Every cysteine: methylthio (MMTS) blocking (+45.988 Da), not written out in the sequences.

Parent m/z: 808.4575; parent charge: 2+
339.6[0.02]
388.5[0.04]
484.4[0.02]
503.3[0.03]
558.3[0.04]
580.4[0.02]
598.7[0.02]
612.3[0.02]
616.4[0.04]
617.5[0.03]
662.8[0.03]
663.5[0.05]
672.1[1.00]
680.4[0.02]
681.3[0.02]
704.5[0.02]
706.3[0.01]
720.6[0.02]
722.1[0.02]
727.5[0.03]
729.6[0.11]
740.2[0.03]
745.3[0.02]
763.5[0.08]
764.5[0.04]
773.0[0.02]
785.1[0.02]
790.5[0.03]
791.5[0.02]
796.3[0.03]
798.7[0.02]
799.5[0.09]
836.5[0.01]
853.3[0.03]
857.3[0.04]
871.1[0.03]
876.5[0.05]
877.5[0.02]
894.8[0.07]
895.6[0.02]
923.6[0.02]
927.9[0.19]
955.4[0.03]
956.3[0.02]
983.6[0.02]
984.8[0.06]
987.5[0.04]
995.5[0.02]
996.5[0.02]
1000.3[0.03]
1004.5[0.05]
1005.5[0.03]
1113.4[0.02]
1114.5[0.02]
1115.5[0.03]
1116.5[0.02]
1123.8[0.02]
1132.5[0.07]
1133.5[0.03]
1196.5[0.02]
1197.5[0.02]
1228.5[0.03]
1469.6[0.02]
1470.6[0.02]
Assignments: 503.3 -> y(4), 616.4 -> y(5), 672.1 -> y(11)^2+, 729.6 -> y(12)^2+, 740.2 -> b(7), 745.3 -> y(6)-H2O, 763.5 -> y(6), 764.5 -> y(6) M+1, 773.0 -> y(13)^2+, 799.5 -> prec-H2O^2+, 853.3 -> b(8), 876.5 -> y(7), 877.5 -> y(7) M+1, 987.5 -> y(8)-NH3, 1000.3 -> b(9), 1004.5 -> y(8), 1005.5 -> y(8) M+1, 1114.5 -> y(9)-H2O, 1132.5 -> y(9), 1133.5 -> y(9) M+1, 1228.5 -> b(11), 1469.6 -> b(13), 1470.6 -> b(13) M+1
Sequence: ASDPIQQLFLDKLK
Estimated confidence: 99%
Close rivals: nothing close
Modified residues: none
Chemical formula: C74H122N18O22
Error: +1.4 ppm
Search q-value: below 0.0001
Neutral mass: 1614.900 Da

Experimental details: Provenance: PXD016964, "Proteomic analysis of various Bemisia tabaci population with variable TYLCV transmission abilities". The sample under study is from Bemisia tabaci. Sample details: material: whole adult insects; medium: cotton seedlings. Peptides were generated by digestion with trypsin. Spectrometer: LTQ Orbitrap Velos. MS2 resolution: low (0.5 m/z tolerance).